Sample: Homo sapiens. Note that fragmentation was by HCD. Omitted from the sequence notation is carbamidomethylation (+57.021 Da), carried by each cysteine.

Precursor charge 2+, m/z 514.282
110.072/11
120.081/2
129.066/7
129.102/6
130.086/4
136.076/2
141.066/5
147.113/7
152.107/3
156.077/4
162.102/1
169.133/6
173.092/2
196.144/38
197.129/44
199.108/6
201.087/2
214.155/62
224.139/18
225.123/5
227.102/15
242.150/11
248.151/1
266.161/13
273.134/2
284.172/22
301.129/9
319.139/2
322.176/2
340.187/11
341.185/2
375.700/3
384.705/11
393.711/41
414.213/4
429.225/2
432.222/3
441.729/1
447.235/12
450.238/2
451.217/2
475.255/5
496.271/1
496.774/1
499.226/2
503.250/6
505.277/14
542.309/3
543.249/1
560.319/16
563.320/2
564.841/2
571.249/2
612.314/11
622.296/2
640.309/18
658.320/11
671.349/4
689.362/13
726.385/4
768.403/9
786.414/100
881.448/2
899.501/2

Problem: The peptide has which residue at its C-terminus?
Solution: K, lysine.

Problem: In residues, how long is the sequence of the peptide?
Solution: 8 residues in total.

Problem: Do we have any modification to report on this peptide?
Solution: No, none to report.

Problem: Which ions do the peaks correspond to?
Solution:
H immonium 110.072
y1-H2O 129.102
y1-NH3 130.086
Y immonium 136.076
y1 147.113
internal-PE-CO 199.108
a2 214.155
b2-H2O 224.139
b2-NH3 225.123
internal-PE 227.102
b2 242.150
y2-H2O 266.161
internal-YH-CO 273.134
y2 284.172
internal-YH 301.129
b3-NH3 322.176
internal-LPE 340.187
y6-H2O²⁺ 384.705
y6²⁺ 393.711
internal-LYH 414.213
y3-H2O 429.225
b7-H2O²⁺ 432.222
y3 447.235
b4-H2O 450.238
b4-NH3 451.217
internal-PELY 503.250
parent-H2O²⁺ 505.277
y4-H2O 542.309
y4 560.319
b5-H2O 563.320
internal-PELYH 640.309
y5-H2O 671.349
y5 689.362
b6-H2O 726.385
y6-H2O 768.403
y6 786.414
b7 881.448
y7 899.501

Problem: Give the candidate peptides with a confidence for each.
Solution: QLPELYHK
Assignment confidence: 0.99
Next best: none close

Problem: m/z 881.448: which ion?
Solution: The signal at m/z 881.448 is annotated b7: the first 7 residues (QLPELYH), charge 1+.

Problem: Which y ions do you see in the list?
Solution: y1, y2, y3, y4, y5, y6 and y7.

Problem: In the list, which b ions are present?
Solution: b2 and b7.